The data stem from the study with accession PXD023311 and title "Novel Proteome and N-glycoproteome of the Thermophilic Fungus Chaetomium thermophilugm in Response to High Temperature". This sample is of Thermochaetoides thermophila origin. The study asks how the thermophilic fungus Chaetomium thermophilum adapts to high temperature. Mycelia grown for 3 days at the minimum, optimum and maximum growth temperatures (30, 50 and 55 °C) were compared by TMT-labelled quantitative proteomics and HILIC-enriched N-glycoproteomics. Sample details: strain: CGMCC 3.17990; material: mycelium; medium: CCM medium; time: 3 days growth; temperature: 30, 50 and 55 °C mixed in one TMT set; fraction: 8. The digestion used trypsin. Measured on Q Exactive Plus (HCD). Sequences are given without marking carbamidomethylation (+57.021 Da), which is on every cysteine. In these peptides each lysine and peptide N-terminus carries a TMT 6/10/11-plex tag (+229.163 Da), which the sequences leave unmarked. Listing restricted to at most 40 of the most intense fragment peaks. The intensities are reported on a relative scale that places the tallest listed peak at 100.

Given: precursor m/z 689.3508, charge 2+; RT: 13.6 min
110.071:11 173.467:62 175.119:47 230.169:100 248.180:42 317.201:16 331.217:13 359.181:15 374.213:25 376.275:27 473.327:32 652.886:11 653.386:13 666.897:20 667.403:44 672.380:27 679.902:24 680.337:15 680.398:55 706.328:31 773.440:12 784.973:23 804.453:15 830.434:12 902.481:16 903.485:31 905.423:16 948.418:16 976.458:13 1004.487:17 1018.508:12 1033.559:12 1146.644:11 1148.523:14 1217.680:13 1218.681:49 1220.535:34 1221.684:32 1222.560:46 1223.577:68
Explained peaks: y1 +R = 175.119 | y3 +QA = 374.213 | b7 = 1004.487 | a1 = 331.217 | p-H2O²⁺ = 680.337 | tag ion = 230.169
Sequence: EMQASLDQAR
Assignment confidence: possible
Measured neutral mass: 1376.687 Da